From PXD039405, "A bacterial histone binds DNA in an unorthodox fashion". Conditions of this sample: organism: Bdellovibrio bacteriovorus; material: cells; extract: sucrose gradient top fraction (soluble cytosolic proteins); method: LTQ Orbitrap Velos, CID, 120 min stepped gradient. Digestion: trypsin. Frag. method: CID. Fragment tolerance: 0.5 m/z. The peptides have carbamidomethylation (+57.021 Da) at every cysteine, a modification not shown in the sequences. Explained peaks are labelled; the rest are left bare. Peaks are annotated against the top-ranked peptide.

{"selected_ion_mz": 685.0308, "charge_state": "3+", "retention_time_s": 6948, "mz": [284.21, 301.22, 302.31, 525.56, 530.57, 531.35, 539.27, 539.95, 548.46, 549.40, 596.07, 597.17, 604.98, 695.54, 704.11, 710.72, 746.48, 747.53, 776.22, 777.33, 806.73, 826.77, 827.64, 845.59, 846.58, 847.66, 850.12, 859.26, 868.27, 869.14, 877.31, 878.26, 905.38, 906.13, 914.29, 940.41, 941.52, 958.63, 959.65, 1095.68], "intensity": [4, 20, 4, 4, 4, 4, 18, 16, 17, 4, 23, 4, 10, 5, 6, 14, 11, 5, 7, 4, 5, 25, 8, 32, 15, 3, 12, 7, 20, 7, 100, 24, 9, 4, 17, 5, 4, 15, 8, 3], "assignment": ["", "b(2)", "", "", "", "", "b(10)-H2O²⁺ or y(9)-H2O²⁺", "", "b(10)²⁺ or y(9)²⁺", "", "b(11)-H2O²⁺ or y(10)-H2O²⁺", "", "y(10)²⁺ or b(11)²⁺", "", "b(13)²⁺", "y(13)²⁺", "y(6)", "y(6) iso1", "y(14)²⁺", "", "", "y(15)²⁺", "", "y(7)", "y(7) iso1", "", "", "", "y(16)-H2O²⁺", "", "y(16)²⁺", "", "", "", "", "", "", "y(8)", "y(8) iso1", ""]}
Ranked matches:
1. YHTTMGPGLHIVVPFIDR | confident, 99%
Mods: none | Share of listed intensity explained: 68% | Bond coverage: 8 of 17 | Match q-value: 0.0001 | Observed mass: 2052.071 Da | Stretches of unproven order: Y1-H2, G6-H10, P14-R18